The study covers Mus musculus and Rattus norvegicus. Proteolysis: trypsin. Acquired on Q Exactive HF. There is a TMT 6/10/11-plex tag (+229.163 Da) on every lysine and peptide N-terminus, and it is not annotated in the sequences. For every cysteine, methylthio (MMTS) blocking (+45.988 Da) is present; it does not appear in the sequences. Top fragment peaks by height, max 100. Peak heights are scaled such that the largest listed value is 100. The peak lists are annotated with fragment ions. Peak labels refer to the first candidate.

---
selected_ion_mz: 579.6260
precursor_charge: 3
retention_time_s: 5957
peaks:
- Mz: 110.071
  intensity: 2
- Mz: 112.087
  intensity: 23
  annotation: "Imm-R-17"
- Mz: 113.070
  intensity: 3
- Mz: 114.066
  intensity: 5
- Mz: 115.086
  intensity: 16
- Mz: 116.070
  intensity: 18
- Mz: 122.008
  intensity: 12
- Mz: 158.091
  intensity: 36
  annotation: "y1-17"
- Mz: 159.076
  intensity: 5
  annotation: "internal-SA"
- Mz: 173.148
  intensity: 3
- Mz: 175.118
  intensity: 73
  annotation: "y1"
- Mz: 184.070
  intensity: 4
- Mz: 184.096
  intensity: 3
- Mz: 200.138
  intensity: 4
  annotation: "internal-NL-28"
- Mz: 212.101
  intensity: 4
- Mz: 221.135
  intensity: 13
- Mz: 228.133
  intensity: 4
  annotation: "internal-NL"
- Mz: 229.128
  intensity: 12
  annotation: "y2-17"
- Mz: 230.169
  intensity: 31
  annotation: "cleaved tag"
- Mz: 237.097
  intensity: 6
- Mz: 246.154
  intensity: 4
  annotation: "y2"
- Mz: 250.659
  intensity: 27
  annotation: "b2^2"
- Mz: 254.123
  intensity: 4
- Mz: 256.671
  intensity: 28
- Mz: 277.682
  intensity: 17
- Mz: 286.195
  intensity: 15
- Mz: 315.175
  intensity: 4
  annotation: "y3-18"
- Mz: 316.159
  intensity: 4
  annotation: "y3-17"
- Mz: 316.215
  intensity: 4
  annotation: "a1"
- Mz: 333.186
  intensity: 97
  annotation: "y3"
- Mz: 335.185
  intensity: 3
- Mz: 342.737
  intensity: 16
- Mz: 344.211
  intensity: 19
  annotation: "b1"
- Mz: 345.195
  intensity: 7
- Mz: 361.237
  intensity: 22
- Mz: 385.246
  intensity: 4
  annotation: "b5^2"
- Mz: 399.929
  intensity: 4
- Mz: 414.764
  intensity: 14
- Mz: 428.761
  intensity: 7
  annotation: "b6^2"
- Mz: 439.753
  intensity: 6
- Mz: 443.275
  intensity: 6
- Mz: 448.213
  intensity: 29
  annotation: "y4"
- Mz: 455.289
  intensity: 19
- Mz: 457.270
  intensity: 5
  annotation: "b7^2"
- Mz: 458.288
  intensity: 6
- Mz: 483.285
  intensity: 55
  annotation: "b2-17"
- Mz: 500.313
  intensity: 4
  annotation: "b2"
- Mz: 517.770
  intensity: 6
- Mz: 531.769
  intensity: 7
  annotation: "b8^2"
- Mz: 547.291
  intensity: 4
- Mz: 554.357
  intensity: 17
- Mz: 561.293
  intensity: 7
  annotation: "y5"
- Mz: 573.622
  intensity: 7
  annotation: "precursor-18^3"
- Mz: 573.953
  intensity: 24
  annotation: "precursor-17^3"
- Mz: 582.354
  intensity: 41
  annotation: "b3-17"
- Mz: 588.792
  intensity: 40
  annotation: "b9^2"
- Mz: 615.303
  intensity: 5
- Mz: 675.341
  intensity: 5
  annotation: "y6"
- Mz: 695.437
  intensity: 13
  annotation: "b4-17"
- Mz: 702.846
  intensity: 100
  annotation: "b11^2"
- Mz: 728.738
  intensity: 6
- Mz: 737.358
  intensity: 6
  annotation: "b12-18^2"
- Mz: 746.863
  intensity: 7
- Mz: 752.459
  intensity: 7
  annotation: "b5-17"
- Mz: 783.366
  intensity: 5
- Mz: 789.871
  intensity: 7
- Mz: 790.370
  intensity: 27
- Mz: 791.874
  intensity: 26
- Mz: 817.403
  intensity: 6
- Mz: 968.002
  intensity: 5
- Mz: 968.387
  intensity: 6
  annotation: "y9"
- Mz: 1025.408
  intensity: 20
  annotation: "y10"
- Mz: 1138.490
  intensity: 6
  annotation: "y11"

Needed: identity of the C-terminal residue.
Arginine, symbol R.

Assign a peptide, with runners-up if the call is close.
{"NRVIGSGCNLDSAR": 0.99}

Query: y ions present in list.
y1, y2, y3, y4, y5, y6, y9, y10 and y11.

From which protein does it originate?
L-lactate dehydrogenase A chain (Ldha, P06151, Mus musculus), residues 156 to 169 (other genes whose proteins hold it: 4).

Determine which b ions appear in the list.
b1, b2, b5, b6, b7, b8, b9 and b11.